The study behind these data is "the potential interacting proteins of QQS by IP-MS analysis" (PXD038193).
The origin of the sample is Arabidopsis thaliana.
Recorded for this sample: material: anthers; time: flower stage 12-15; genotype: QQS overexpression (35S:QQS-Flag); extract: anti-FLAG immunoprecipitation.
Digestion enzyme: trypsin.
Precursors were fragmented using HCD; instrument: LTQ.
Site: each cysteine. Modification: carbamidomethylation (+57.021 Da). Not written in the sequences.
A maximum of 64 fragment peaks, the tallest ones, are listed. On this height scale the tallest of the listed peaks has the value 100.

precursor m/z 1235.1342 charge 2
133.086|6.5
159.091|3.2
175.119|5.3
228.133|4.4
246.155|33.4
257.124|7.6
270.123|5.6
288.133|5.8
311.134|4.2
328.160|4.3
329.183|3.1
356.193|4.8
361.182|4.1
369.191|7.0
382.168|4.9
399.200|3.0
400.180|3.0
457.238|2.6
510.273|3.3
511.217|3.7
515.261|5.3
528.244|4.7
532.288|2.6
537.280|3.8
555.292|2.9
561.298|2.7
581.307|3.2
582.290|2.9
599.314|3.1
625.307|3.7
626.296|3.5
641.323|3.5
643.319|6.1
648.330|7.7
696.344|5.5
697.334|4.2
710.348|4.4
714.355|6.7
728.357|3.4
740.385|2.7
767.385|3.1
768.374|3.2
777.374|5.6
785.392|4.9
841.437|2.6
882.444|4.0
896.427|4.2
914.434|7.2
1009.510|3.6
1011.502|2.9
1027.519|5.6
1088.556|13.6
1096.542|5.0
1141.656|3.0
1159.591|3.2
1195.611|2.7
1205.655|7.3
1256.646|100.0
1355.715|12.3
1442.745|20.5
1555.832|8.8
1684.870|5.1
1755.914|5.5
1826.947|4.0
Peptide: WTVQQAAELSVPAPTIESSLDAR
Confidence: very high
Elemental formula: C108H173N29O37
Calculated mass: 2468.2547 Da
Error: -0.4 ppm
Backbone bonds with an ion: 17 of 22
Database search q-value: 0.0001
Neutral mass: 2468.254 Da
Assignments:
y12	1256.646
y2	246.155
y14	1442.745
y10	1088.556
y13	1355.715
y15	1555.832
y6	648.330
int(QQ)	257.124
b8	914.434
b3-18	369.191
b6	714.355
b5	643.319
b2	288.133
y7	777.374
b2-18	270.123
b9	1027.519
y17	1755.914
b6-18	696.344
y1	175.119
b4	515.261
y16	1684.870
b10-18	1096.542
b7	785.392
int(VQQ)	356.193
int(VQ)	228.133
int(QQA)	328.160
b6-17	697.334
b8-18	896.427
y3	361.182
y18	1826.947
b5-18	625.307
b9-18	1009.510
b5-17	626.296
y11	1159.591
imm. W	159.091
int(TVQ)	329.183
b7-18	767.385
int(QQAA)	399.200
int(QAAE)	400.180
y5	561.298
b11-18	1195.611
y4-17	457.238